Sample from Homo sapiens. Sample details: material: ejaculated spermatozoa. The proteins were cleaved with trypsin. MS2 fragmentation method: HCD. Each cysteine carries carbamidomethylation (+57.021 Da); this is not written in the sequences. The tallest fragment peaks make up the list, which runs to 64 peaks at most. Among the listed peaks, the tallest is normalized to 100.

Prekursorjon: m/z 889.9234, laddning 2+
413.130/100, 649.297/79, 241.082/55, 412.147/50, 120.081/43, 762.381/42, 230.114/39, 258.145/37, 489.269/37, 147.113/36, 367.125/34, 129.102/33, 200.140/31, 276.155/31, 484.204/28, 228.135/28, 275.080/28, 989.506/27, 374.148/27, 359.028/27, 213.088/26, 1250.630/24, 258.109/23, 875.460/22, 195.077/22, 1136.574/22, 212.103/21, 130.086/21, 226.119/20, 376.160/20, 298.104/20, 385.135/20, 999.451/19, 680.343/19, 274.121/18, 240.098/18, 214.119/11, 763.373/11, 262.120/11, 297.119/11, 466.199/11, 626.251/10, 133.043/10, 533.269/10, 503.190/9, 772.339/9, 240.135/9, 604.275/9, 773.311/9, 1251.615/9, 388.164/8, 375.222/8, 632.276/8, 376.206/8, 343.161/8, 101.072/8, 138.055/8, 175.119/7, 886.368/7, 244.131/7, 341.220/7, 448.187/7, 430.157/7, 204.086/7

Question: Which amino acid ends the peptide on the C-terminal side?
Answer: K, lysine.

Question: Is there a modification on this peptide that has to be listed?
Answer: No reportable modification.

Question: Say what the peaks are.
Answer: 147.113 y1 | 276.155 y2 | 375.222 y3 | 489.269 y4 | 649.297 y5 | 762.381 y6 | 875.460 y7 | 989.506 y8 | 1136.574 y9 | 1250.630 y10 | 258.109 b2 | 430.157 b4 | 129.102 y1-18 | 130.086 y1-17 | 258.145 y2-18 | 632.276 y5-17 | 240.098 b2-18 | 241.082 b2-17 | 297.119 b3-18 | 298.104 b3-17 | 412.147 b4-18 | 413.130 b4-17 | 626.251 b6-17 | 773.311 b7-17 | 886.368 b8-18 | 999.451 b9-18 | 101.072 a1 | 230.114 a2 | 200.140 internal-NL-28 | 214.119 internal-VN | 228.135 internal-NL | 262.120 internal-NF | 274.121 internal-IC | 275.080 internal-CN | 341.220 internal-NLI | 343.161 internal-NVE | 374.148 internal-CNV | 376.160 internal-NFN | 388.164 internal-ICN | 503.190 internal-CNVE | 120.081 Imm-F | 133.043 Imm-C(cam)

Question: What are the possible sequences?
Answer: QEGDVNFNLICNVEK
Estimated probability: 0.99